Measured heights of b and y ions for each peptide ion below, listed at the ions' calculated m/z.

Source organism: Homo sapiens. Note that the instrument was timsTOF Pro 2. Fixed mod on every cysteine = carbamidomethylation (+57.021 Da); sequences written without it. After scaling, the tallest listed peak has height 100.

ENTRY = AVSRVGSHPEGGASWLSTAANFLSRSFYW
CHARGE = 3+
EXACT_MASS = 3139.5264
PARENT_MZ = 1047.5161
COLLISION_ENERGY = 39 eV
│ m/z │ intensité [%] │ attribution │
│ 368.160 │ 54 │ y2 │
│ 515.229 │ 55 │ y3 │
│ 602.261 │ 100 │ y4 │
│ 603.305 │ 76 │ b13^2 │
│ 758.362 │ 24 │ y5 │
│ 794.427 │ 76 │ b8 │
│ 845.394 │ 92 │ y6 │
│ 890.442 │ 95 │ b18^2 │
│ 925.961 │ 57 │ b19^2 │
│ 961.479 │ 14 │ b20^2 │
│ 1020.522 │ 94 │ b10 │
│ 1105.547 │ 55 │ y8 │
│ 1148.577 │ 90 │ b23^2 │
│ 1174.061 │ 50 │ y21^2 │
│ 1205.602 │ 40 │ b13 │
│ 1219.589 │ 43 │ y9 │
│ 1290.627 │ 49 │ y10 │
│ 1314.617 │ 50 │ y24^2 │
│ 1387.194 │ 55 │ b27^2 │
│ 1462.711 │ 8 │ y12 │
│ 1468.726 │ 51 │ b28^2 │
│ 1662.828 │ 15 │ y14 │

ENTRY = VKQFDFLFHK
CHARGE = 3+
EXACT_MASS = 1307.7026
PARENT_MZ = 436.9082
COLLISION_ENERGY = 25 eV
│ m/z │ intensité [%] │ attribution │
│ 284.172 │ 76 │ y2 │
│ 431.240 │ 83 │ y3 │
│ 477.248 │ 100 │ y7^2 │
│ 544.324 │ 60 │ y4 │
│ 605.324 │ 57 │ y9^2 │
│ 691.393 │ 74 │ y5 │
│ 765.393 │ 18 │ b6 │
│ 953.488 │ 59 │ y7 │
│ 1081.547 │ 59 │ y8 │

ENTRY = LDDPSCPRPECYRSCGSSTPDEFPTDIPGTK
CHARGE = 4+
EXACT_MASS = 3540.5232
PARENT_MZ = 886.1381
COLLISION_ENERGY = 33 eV
│ m/z │ intensité [%] │ attribution │
│ 229.118 │ 24 │ b2 │
│ 344.145 │ 24 │ b3 │
│ 402.235 │ 38 │ y4 │
│ 414.727 │ 100 │ y8^2 │
│ 471.211 │ 26 │ b8^2 │
│ 488.261 │ 36 │ y9^2 │
│ 515.319 │ 31 │ y5 │
│ 552.782 │ 26 │ y10^2 │
│ 630.346 │ 22 │ y6 │
│ 658.822 │ 54 │ y12^2 │
│ 709.346 │ 33 │ y13^2 │
│ 731.393 │ 26 │ y7 │
│ 828.446 │ 47 │ y8 │
│ 975.515 │ 20 │ y9 │
│ 1104.557 │ 19 │ y10 │
│ 1113.454 │ 30 │ b19^2 │
│ 1188.018 │ 26 │ y21^2 │
│ 1219.494 │ 19 │ b21^2 │
│ 1219.584 │ 13 │ y11 │
│ 1284.015 │ 38 │ b22^2 │
│ 1316.637 │ 7 │ y12 │
│ 1357.549 │ 32 │ b23^2 │

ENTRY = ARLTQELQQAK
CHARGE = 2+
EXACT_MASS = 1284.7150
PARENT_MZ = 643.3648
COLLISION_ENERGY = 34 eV
│ m/z │ intensité [%] │ attribution │
│ 346.208 │ 65 │ y3 │
│ 442.277 │ 33 │ b4 │
│ 474.267 │ 68 │ y4 │
│ 587.351 │ 74 │ y5 │
│ 699.378 │ 43 │ b6 │
│ 812.462 │ 48 │ b7 │
│ 844.452 │ 86 │ y7 │
│ 940.521 │ 100 │ b8 │
│ 1068.580 │ 32 │ b9 │
│ 1139.617 │ 67 │ b10 │